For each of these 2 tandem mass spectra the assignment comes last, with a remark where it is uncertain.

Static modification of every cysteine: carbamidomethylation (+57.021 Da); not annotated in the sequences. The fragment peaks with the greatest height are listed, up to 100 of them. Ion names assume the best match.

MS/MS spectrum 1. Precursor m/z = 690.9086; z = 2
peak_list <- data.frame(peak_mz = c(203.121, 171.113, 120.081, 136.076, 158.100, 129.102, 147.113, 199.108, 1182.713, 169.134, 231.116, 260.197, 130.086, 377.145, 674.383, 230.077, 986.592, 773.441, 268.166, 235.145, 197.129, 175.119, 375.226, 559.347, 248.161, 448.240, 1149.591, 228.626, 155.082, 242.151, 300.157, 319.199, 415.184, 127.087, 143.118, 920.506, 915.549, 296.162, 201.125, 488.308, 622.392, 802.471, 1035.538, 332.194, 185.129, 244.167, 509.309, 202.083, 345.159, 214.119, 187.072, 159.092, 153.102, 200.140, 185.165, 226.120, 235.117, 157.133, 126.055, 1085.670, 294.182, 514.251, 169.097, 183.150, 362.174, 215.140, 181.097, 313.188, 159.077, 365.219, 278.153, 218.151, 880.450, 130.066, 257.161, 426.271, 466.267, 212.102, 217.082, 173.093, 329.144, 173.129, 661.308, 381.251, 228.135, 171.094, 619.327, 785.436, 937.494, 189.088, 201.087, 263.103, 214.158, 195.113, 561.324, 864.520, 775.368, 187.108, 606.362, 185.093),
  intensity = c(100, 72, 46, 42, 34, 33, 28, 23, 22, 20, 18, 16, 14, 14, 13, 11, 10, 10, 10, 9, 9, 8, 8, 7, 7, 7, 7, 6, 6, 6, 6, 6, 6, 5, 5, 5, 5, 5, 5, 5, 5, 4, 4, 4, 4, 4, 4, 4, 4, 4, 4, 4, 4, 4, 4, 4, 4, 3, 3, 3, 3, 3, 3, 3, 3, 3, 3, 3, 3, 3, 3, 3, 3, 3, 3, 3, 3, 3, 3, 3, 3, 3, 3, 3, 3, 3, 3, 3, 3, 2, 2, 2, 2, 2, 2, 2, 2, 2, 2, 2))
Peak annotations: 147.113 -> y1 +K, 218.151 -> y2 +A, 319.199 -> y3 +T, 448.240 -> y4 +E, 561.324 -> y5 +L, 802.471 -> y7 +QL, 915.549 -> y8 +I, 986.592 -> y9 +A, 1085.670 -> y10 +V, 1182.713 -> y11 +P, 199.108 -> b2 +TP, 296.162 -> b3 +P, 466.267 -> b5 +VA, 129.102 -> y1-H2O, 130.086 -> y1-NH3, 200.140 -> y2-H2O, 201.125 -> y2-NH3, 785.436 -> y7-NH3, 181.097 -> b2-H2O, 278.153 -> b3-H2O, 171.113 -> a2, 268.166 -> a3, 294.182 -> int. PPV, 313.188 -> int. AIQ, 365.219 -> int. PPVA, 381.251 -> int. PVAI, 426.271 -> int. AIQL, 509.309 -> int. PVAIQ, 606.362 -> int. PPVAIQ, 622.392 -> int. PVAIQL
Call: TPPVAIQLLETAK 0.75; other 0.25

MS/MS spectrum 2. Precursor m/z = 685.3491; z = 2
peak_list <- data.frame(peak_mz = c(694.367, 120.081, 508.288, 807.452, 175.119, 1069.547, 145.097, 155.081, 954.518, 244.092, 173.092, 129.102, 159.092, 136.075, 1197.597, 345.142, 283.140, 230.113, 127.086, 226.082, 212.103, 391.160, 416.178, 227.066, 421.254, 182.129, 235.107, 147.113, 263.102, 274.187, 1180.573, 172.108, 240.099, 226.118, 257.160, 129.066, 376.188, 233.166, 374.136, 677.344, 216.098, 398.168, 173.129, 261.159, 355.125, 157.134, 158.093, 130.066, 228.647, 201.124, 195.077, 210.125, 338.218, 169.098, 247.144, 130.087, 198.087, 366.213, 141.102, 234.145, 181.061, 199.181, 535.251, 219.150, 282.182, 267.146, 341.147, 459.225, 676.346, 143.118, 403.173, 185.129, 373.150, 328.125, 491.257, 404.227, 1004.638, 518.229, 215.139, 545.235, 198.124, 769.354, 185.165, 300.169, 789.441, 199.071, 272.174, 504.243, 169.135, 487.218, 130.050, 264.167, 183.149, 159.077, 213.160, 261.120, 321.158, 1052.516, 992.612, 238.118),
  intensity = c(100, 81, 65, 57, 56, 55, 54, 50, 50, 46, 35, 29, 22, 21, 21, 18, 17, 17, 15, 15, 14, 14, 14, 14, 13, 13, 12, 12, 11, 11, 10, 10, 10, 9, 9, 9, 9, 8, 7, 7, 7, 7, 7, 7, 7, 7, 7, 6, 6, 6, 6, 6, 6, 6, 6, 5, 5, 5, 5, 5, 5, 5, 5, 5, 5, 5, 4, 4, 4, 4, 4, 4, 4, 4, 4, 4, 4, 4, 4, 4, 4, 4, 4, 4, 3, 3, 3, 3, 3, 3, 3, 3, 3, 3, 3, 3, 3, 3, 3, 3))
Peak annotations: 175.119 -> y1 +R, 274.187 -> y2 +V, 421.254 -> y3 +F, 508.288 -> y4 +S, 694.367 -> y5 +W, 807.452 -> y6 +L, 404.227 -> y6(2+), 954.518 -> y7 +F, 1069.547 -> y8 +D, 1197.597 -> y9 +Q, 173.092 -> b2 +AT, 416.178 -> b4 +QD, 158.093 -> y1-NH3, 257.160 -> y2-NH3, 491.257 -> y4-NH3, 677.344 -> y5-NH3, 789.441 -> y6-H2O, 1052.516 -> y8-NH3, 1180.573 -> y9-NH3, 155.081 -> b2-H2O, 283.140 -> b3-H2O, 398.168 -> b4-H2O, 545.235 -> b5-H2O, 145.097 -> a2, 676.346 -> prec-H2O(2+), 212.103 -> int. TQ-H2O, 216.098 -> int. QD-CO, 219.150 -> int. FV-CO, 230.113 -> int. TQ, 233.166 -> int. FL-CO, 235.107 -> int. SF, 244.092 -> int. QD, 247.144 -> int. FV, 261.159 -> int. FL, 263.102 -> int. DF, 272.174 -> int. LW-CO, 300.169 -> int. LW, 345.142 -> int. TQD, 376.188 -> int. DFL, 391.160 -> int. QDF, 504.243 -> int. QDFL, 120.081 -> imm(F), 159.092 -> imm(W)
Call: ATQDFLWSFVR 0.75; other 0.25

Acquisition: Protease used: trypsin. Instrument: Q Exactive HF (fragmentation by HCD).